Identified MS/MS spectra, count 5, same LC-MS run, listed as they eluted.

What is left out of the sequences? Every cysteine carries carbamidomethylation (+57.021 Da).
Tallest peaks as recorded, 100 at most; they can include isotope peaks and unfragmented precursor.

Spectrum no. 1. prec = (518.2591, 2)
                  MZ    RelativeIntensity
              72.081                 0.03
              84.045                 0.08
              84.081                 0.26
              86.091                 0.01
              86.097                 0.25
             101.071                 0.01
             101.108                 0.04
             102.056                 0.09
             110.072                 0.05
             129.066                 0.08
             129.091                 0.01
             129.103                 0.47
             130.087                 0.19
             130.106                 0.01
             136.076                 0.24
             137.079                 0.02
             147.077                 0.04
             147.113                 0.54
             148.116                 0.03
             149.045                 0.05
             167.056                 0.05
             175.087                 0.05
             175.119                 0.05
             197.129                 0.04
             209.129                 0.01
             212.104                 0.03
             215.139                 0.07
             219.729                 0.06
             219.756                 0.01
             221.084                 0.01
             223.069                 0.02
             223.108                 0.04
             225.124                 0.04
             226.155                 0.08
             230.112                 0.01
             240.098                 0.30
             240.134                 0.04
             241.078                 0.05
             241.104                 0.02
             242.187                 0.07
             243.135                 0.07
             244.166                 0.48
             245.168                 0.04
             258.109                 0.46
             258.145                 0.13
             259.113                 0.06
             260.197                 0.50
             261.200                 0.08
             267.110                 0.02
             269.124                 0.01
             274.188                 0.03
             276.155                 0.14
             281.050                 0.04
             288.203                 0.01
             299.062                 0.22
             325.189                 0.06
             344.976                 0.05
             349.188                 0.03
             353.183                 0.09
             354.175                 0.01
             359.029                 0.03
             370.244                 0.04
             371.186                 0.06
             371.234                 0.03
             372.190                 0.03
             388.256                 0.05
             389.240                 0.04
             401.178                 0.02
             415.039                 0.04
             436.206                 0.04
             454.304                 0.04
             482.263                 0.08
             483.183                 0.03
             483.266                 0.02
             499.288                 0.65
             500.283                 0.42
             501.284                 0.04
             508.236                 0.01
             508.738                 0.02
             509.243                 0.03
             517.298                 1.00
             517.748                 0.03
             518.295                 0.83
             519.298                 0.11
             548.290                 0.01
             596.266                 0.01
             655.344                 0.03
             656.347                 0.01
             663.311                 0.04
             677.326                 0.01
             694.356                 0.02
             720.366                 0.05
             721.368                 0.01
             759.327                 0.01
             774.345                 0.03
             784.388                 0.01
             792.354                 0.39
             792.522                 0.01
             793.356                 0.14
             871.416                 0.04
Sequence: ERDLYDPK (85%)
Peak labels: {"84.045": "immonium E-H2O", "84.081": "immonium K-NH3", "86.097": "immonium L/I", "101.108": "immonium K", "102.056": "a1", "129.103": "y1-H2O", "130.087": "y1-NH3", "130.106": "y1-H2O iso1", "136.076": "immonium Y", "137.079": "immonium Y iso1", "147.113": "y1", "148.116": "y1 iso1", "226.155": "y2-H2O", "244.166": "y2", "245.168": "y2 iso1", "269.124": "b2-NH3", "401.178": "b3", "436.206": "b7-H2O 2+", "677.326": "b5", "774.345": "b6-H2O", "792.354": "b6", "793.356": "b6 iso1"}

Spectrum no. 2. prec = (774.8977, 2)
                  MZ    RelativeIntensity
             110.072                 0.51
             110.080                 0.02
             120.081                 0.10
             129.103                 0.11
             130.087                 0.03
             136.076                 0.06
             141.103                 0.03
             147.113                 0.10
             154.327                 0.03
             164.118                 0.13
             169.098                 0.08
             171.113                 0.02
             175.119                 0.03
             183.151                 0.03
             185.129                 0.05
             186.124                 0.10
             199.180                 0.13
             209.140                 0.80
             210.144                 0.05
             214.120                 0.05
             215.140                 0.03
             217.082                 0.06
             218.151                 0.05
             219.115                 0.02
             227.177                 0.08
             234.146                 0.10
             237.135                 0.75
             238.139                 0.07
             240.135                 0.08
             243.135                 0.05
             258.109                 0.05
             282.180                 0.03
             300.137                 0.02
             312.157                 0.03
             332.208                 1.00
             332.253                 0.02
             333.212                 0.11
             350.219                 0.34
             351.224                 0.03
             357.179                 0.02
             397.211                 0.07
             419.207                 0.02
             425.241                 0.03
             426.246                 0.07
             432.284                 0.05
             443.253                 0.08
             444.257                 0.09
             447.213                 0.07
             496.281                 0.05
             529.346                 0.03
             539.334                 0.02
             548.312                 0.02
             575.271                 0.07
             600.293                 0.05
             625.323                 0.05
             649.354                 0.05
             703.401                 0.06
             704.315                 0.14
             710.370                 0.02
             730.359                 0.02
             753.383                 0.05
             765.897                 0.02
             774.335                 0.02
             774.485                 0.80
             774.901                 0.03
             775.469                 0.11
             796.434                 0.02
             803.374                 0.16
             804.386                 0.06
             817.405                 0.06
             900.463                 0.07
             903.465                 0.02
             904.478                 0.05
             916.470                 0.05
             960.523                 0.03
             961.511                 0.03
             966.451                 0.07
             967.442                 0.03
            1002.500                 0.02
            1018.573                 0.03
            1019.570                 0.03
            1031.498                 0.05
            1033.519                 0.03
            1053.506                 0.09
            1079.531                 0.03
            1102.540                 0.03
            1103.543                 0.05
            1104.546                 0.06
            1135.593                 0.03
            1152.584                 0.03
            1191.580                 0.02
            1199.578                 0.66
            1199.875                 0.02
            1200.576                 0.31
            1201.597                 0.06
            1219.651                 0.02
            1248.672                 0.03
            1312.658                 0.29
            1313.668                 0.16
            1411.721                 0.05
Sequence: HVIPAMFQEVYSK (99%)
Peak labels: {"110.072": "immonium H", "120.081": "immonium F", "129.103": "y1-H2O", "130.087": "y1-NH3", "136.076": "immonium Y", "141.103": "internal PA-CO", "147.113": "y1", "169.098": "internal PA", "209.140": "a2", "210.144": "a2 iso1", "234.146": "y2", "237.135": "b2", "238.139": "b2 iso1", "258.109": "internal QE", "282.180": "internal IPA", "300.137": "internal PAM", "332.208": "b3-H2O", "333.212": "b3-H2O iso1", "350.219": "b3", "351.224": "b3 iso1", "357.179": "internal QEV", "397.211": "y3", "496.281": "y4", "575.271": "internal PAMFQ", "600.293": "y10 2+", "625.323": "y5", "649.354": "b6", "704.315": "internal PAMFQE", "753.383": "y6", "765.897": "precursor-H2O 2+", "774.901": "precursor 2+", "796.434": "b7", "900.463": "y7", "1031.498": "y8", "1053.506": "b9", "1102.540": "y9", "1152.584": "b10", "1199.578": "y10", "1200.576": "y10 iso1", "1312.658": "y11", "1313.668": "y11 iso1", "1411.721": "y12"}

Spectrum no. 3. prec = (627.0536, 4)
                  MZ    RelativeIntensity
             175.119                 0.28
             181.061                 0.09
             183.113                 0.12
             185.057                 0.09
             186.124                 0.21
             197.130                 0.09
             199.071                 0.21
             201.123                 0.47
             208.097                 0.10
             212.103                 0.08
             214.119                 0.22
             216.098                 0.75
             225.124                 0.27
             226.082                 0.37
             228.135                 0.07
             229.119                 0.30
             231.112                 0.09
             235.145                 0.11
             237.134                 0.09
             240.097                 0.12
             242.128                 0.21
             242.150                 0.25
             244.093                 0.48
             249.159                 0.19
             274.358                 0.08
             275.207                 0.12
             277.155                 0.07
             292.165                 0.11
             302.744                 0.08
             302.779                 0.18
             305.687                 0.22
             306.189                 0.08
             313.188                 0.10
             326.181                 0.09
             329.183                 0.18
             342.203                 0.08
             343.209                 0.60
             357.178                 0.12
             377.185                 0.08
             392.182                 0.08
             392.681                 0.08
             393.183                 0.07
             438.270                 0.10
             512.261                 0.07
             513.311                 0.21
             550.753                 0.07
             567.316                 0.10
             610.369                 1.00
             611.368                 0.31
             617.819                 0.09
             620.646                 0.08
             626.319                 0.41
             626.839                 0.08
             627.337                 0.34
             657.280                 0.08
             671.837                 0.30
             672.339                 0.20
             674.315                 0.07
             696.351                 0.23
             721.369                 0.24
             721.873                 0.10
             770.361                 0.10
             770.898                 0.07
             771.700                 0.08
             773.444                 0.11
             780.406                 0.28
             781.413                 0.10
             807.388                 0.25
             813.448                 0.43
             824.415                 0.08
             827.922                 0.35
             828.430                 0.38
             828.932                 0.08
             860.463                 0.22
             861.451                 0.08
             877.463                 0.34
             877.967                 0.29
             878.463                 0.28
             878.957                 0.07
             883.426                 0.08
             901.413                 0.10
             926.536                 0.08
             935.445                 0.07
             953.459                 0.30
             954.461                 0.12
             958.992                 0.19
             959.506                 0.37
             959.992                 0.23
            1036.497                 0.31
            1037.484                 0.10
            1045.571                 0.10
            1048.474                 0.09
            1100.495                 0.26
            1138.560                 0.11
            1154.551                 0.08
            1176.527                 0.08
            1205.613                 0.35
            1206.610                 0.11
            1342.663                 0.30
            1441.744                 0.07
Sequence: LQQFFNHIMFVM(ox)EQEEYKK (90%)
Peak labels: {"225.124": "b2-NH3", "242.150": "b2", "275.207": "y2", "438.270": "y3", "550.753": "y8 2+", "567.316": "y4", "696.351": "y5", "807.388": "y6-NH3", "824.415": "y6", "935.445": "y7-H2O", "953.459": "y7", "954.461": "y7 iso1", "1036.497": "y8-CH4SO", "1100.495": "y8"}

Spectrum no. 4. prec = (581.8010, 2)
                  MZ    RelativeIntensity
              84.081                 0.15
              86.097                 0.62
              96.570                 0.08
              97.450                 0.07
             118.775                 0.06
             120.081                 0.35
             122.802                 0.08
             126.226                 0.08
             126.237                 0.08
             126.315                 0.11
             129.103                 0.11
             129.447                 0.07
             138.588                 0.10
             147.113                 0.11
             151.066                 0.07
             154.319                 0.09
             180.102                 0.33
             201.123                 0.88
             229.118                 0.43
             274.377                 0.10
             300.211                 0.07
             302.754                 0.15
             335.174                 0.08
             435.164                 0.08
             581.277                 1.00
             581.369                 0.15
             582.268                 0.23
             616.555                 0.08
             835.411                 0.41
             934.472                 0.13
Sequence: DLVSWINGMK (90%)
Peak labels: {"84.081": "immonium K-NH3", "86.097": "immonium L/I", "129.103": "y1-H2O", "147.113": "y1", "201.123": "a2", "229.118": "b2", "335.174": "y3", "835.411": "y7", "934.472": "y8"}

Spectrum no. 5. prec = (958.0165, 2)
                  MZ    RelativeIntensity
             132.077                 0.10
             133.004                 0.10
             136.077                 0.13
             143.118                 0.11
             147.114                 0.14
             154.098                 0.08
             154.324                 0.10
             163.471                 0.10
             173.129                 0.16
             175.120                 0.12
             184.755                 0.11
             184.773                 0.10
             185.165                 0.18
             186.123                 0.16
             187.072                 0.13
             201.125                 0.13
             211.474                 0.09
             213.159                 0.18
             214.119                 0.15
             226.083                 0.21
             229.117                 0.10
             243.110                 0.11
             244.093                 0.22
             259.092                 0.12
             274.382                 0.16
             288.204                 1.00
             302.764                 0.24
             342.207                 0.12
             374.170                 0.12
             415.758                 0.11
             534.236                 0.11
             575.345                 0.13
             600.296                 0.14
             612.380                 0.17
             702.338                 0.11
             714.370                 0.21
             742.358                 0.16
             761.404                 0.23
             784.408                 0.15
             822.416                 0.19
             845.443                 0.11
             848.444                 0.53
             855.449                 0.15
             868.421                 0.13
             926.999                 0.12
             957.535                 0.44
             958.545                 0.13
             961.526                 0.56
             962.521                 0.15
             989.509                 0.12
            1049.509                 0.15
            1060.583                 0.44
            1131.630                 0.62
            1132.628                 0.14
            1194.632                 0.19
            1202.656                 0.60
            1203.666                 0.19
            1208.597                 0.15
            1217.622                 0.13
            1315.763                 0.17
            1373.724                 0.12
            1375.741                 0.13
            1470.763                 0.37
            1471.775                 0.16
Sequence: LVEEEIAAVLSGESEVLK (99%)
Peak labels: {"147.114": "y1", "185.165": "a2", "213.159": "b2", "342.207": "b3", "575.345": "y5", "600.296": "b5", "761.404": "y7", "784.408": "b7", "848.444": "y8", "855.449": "b8", "961.526": "y9", "962.521": "y9 iso1", "1060.583": "y10", "1131.630": "y11", "1132.628": "y11 iso1", "1202.656": "y12", "1203.666": "y12 iso1", "1315.763": "y13"}

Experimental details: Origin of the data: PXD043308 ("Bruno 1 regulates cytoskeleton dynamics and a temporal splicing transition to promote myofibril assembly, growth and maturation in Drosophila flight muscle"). Derived from Drosophila melanogaster. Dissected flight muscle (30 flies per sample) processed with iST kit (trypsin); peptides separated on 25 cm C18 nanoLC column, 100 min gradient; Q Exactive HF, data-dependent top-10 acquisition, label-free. Conditions of this sample: material: flight muscle. Digest: trypsin. Instrument = Q Exactive HF; fragmentation = HCD.